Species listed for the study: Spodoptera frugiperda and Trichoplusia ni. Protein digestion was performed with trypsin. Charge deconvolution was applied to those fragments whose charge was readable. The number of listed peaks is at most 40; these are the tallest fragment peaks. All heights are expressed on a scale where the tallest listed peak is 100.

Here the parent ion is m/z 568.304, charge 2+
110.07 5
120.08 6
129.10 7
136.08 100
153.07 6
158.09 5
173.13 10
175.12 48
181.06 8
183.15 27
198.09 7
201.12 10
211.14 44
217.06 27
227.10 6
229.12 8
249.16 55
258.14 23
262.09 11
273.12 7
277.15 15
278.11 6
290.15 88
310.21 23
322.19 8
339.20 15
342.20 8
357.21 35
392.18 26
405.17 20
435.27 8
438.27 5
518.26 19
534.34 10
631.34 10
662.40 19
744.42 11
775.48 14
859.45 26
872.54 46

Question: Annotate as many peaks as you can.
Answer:
mz,ion
175.12,y1
290.15,y2
405.17,y3
518.26,y4
631.34,y5
744.42,y6
859.45,y7
277.15,b2
392.18,b3
158.09,y1-NH3
273.12,y2-NH3
249.16,a2
201.12,internal LD-CO
229.12,internal LD
342.20,internal LDL
136.08,Imm-Y

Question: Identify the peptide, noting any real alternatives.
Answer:
1. YLDLILN(deam)DR, probability 99%

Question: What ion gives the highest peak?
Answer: The signal at m/z 136.08 is annotated Imm-Y: the immonium ion of tyrosine.

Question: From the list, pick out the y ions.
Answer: y1, y2, y3, y4, y5, y6 and y7.